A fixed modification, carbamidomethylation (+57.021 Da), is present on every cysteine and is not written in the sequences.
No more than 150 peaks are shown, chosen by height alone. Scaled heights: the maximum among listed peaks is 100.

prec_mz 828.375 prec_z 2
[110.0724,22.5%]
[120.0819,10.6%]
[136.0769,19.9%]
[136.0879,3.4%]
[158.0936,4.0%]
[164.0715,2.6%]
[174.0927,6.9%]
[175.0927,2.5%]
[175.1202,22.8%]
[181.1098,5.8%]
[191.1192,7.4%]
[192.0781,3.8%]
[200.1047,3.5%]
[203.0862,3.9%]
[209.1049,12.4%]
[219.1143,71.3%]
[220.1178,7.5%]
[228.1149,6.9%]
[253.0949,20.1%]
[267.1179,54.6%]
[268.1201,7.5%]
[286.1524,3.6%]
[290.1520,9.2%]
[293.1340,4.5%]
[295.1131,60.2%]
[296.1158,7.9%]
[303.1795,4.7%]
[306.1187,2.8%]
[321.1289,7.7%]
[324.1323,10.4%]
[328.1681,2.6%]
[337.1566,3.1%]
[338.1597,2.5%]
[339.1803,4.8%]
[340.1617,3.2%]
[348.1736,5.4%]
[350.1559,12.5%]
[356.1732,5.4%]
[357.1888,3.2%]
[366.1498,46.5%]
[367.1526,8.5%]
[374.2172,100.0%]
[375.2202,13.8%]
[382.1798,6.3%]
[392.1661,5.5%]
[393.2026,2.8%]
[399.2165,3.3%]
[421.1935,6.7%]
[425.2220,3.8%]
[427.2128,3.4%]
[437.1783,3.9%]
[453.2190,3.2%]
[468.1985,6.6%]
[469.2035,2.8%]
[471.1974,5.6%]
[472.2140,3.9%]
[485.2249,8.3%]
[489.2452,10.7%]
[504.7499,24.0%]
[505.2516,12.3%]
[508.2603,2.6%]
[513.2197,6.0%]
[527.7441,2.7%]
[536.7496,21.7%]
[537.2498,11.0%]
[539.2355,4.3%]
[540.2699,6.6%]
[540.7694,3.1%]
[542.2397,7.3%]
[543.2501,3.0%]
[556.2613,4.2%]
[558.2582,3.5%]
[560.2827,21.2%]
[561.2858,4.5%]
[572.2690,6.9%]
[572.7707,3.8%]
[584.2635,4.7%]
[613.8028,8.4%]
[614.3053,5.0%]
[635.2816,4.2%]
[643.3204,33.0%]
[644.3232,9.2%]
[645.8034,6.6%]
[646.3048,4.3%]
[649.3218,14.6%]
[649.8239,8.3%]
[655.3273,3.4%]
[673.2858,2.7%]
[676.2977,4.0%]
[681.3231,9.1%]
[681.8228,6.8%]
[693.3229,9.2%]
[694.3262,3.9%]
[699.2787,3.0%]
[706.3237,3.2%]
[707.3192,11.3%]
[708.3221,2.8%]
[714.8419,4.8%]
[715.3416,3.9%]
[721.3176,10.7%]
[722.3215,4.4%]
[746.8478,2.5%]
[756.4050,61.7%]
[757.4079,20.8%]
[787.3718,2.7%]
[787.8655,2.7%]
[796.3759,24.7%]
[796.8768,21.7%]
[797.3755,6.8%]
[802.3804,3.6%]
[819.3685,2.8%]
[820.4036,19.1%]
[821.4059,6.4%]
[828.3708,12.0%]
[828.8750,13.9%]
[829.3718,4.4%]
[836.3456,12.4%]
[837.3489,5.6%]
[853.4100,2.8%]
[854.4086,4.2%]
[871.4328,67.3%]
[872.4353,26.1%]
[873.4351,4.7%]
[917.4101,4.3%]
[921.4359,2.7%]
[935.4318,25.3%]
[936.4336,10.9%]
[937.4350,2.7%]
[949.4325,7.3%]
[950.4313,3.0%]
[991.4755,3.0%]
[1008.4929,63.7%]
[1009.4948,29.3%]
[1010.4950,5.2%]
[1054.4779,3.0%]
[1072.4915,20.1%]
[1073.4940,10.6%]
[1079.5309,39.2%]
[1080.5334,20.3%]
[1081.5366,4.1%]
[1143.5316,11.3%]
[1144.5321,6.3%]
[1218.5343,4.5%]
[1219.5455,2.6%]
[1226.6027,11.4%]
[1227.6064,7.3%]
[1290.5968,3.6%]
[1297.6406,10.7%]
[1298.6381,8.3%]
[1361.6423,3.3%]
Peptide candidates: {"YMAFAHDLM[+15.9949]ADAQR": 0.99}
PTMs: oxidation on M9
Molecular formula: C71H106N20O22S2
Calculated monoisotopic mass: 1654.7232 Da
Cleavages seen: 13 of 13
Protein: Arylsulfatase A (ARSA, P15289)
Neutral mass: 1654.735 Da
Residues whose order the peaks leave open: none
Peak identities:
110.0724 → immonium H
120.0819 → immonium F
136.0769 → immonium Y
158.0936 → y1-17
175.0927 → int MA-28
175.1202 → y1
181.1098 → int AH-28
191.1192 → int AF-28
200.1047 → int AQ
203.0862 → int MA
209.1049 → int AH
219.1143 → int AF
220.1178 → int AF isotope
253.0949 → int HD
267.1179 → a2
268.1201 → a2 isotope
286.1524 → y2-17
290.1520 → int AFA
295.1131 → b2
296.1158 → b2 isotope
303.1795 → y2
324.1323 → int AHD
350.1559 → int MAF
356.1732 → int FAH
357.1888 → y3-17
366.1498 → b3
367.1526 → b3 isotope
374.2172 → y3
375.2202 → y3 isotope
421.1935 → int MAFA
427.2128 → int AFAH
472.2140 → y4-17
485.2249 → a4
489.2452 → y4
504.7499 → y9-64^2
505.2516 → y9-64^2 isotope
513.2197 → b4
527.7441 → y9-18^2
536.7496 → y9^2
537.2498 → y9^2 isotope
540.2699 → y10-64^2
540.7694 → y10-64^2 isotope
556.2613 → a5
560.2827 → y5
561.2858 → y5 isotope
572.2690 → y10^2
572.7707 → y10^2 isotope
584.2635 → b5
613.8028 → y11-64^2
614.3053 → y11-64^2 isotope
643.3204 → y6-64
644.3232 → y6-64 isotope
645.8034 → y11^2
646.3048 → y11^2 isotope
649.3218 → y12-64^2
649.8239 → y12-64^2 isotope
681.3231 → y12^2
681.8228 → y12^2 isotope
693.3229 → a6
694.3262 → a6 isotope
707.3192 → y6
708.3221 → y6 isotope
714.8419 → y13-64^2
715.3416 → y13-64^2 isotope
721.3176 → b6
722.3215 → b6 isotope
746.8478 → y13^2
756.4050 → y7-64
757.4079 → y7-64 isotope
796.3759 → p-64^2
796.8768 → p-64^2 isotope
797.3755 → p-64^2 2nd isotope
819.3685 → p-18^2
820.4036 → y7
821.4059 → y7 isotope
828.3708 → p^2
828.8750 → p^2 isotope
829.3718 → p^2 2nd isotope
836.3456 → b7
837.3489 → b7 isotope
871.4328 → y8-64
872.4353 → y8-64 isotope
873.4351 → y8-64 2nd isotope
921.4359 → a8
935.4318 → y8
936.4336 → y8 isotope
937.4350 → y8 2nd isotope
949.4325 → b8
950.4313 → b8 isotope
1008.4929 → y9-64
1009.4948 → y9-64 isotope
1010.4950 → y9-64 2nd isotope
1054.4779 → y9-18
1072.4915 → y9
1073.4940 → y9 isotope
1079.5309 → y10-64
1080.5334 → y10-64 isotope
1081.5366 → y10-64 2nd isotope
1143.5316 → y10
1144.5321 → y10 isotope
1218.5343 → b11-64
1219.5455 → b11-64 isotope
1226.6027 → y11-64
1227.6064 → y11-64 isotope
1290.5968 → y11
1297.6406 → y12-64
1298.6381 → y12-64 isotope
1361.6423 → y12

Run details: Material from Homo sapiens was analysed. Enzyme used for proteolysis: trypsin. Which fragmentation method? HCD.